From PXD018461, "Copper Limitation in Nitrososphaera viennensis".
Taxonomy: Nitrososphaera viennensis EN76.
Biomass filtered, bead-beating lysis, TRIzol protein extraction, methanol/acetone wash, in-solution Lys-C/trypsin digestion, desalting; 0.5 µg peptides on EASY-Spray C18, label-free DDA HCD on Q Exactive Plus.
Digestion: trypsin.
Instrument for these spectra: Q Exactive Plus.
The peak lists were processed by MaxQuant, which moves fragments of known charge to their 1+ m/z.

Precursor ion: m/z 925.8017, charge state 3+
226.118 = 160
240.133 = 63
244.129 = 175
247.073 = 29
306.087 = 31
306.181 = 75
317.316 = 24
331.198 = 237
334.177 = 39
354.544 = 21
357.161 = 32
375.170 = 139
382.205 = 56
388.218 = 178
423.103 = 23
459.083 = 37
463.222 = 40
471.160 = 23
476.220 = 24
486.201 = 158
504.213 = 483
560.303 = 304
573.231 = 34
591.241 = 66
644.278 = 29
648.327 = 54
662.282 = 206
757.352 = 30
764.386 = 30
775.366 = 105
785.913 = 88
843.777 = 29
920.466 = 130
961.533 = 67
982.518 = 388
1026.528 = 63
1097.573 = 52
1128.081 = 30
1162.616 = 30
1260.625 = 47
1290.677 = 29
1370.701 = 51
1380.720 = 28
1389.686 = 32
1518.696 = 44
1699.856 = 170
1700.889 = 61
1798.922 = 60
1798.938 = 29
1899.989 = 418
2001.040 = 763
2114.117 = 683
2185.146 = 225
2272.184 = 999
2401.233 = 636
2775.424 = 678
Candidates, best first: {"MDKESALTTVESIMTRPPLDTAGPSK": "very strong, 99%"}
Elemental formula: C117H199N31O42S2
Calculated mass: 2774.3830 Da
Bonds covered: 15 of 25
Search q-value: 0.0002
Species: Nitrososphaera viennensis
Neutral mass: 2774.383 Da
Order taken from the database: M1-D2, S12-I13, M14-R16, P17-D20, T21-A22, P24-K26
What each peak is: 331.198 (y3 +PSK), 388.218 (y4 +G), 560.303 (y6 +TA), 982.518 (y10), 1370.701 (y13 +MTR), 785.913 (y15++ +SI), 1699.856 (y16 +E), 1798.938 (y17 +V), 1899.989 (y18 +T), 2001.040 (y19 +T), 2114.117 (y20 +L), 2185.146 (y21 +A), 2272.184 (y22 +S), 2401.233 (y23 +E), 843.777 (y24+++ +K), 247.073 (b2 +MD), 375.170 (b3 +K), 504.213 (b4 +E), 591.241 (b5 +S), 662.282 (b6 +A), 775.366 (b7 +L), 1128.081 (y22-NH3++), 357.161 (b3-H2O), 486.201 (b4-H2O), 573.231 (b5-H2O), 644.278 (b6-H2O), 757.352 (b7-H2O), 476.220 (a4), 226.118 (internal-AGP), 244.129 (internal-DK)